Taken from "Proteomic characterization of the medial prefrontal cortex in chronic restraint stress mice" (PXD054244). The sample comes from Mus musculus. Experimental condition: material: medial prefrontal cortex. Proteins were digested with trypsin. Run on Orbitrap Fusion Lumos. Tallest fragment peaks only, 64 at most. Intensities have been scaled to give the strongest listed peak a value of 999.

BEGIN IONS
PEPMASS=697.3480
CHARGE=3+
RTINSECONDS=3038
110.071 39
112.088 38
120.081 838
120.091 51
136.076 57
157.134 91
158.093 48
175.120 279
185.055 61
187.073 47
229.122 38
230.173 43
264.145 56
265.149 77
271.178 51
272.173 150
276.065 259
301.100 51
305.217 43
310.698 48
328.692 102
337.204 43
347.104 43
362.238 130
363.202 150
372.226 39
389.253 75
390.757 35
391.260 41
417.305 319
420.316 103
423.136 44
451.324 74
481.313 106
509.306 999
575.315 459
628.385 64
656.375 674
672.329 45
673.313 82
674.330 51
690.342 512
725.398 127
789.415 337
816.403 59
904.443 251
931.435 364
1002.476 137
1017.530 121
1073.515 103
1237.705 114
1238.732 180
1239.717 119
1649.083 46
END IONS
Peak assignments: y1 at 175.120; y3 at 389.253; y5 at 575.315; y6 at 690.342; y7 at 789.415; y8 at 904.443; y9 at 1017.530; b1 at 362.238; b2 at 509.306; b3 at 656.375; b4 at 816.403; b5 at 931.435; b6 at 1002.476; b7 at 1073.515; y1-NH3 at 158.093; y2-NH3 at 271.178; y3-NH3 at 372.226; y6-H2O at 672.329; y6-NH3 at 673.313; a2 at 481.313; a3 at 628.385; internal-DA at 187.073; internal-LD at 229.122; internal-C(cam)D at 276.065; internal-C(cam)DA at 347.104; internal-FC(cam)D at 423.136; Imm-R-NH3 at 112.088; Imm-F at 120.081; whole tag at 305.217
Likeliest peptide: (tmtpro)-GFFC(cam)DAALDVDGETLR
Match confidence: 99%
Formula: C85[13C]7H141N21[15N]2O30S; Theoretical neutral mass: 2089.0111 Da; Precursor error: +5.3 ppm; Share of listed intensity explained: 74%; Cleavages seen: 13 of 15; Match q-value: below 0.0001; Protein match: Intercellular adhesion molecule 5 (Icam5, Q60625); Taxon: Mus musculus; Order not fixed by the main ion series: G12-E13, T14-L15